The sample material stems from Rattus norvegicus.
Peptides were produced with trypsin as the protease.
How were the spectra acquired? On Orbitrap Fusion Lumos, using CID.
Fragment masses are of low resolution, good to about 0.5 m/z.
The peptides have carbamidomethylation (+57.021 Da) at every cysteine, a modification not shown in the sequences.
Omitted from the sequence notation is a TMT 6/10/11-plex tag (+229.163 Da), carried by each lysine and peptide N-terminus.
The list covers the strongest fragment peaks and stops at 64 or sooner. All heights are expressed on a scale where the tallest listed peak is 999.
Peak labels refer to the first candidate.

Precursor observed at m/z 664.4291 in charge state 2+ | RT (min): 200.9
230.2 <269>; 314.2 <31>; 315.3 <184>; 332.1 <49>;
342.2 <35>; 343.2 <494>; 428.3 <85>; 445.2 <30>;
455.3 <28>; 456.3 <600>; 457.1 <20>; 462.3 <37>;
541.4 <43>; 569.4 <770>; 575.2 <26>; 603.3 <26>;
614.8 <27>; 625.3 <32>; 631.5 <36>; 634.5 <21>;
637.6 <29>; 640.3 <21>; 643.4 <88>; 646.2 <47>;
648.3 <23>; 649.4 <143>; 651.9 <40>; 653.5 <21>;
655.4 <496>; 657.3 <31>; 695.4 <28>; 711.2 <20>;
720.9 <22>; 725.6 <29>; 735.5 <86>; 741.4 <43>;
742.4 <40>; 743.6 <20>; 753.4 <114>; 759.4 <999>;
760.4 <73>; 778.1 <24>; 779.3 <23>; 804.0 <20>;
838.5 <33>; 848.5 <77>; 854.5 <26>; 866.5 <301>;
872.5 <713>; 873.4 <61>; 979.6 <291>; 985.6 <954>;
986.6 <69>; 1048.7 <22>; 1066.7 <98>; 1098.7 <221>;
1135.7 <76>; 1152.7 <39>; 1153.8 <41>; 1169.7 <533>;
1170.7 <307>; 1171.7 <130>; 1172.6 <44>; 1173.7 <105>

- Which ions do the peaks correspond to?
  - y4, 462.3
- y5, 575.2
- y7, 759.4
- y8, 872.5
- y9, 985.6
- b1, 343.2
- b2, 456.3
- b3, 569.4
- b5, 753.4
- b6, 866.5
- b7, 979.6
- b8, 1066.7
- b9, 1153.8
- y3-NH3, 332.1
- y4-NH3, 445.2
- y7-H2O, 741.4
- y8-H2O, 854.5
- b4-NH3, 649.4
- b5-H2O, 735.5
- b6-H2O, 848.5
- b8-H2O, 1048.7
- b9-H2O, 1135.7
- a1, 315.3
- a2, 428.3
- a3, 541.4
- a6, 838.5
- parent-H2O(2+), 655.4
- b2 M+1, 457.1
- y7 M+1, 760.4
- y8 M+1, 873.4
- y9 M+1, 986.6

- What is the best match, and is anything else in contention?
  * LILPSIISSR (near certain)

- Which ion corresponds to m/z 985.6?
  The peak at m/z 985.6 comes from y9, that is, the last 9 residues (ILPSIISSR), charge 1+.

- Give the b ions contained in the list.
  b1, b2, b3, b5, b6, b7, b8 and b9.

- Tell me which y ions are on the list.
  y4, y5, y7, y8 and y9.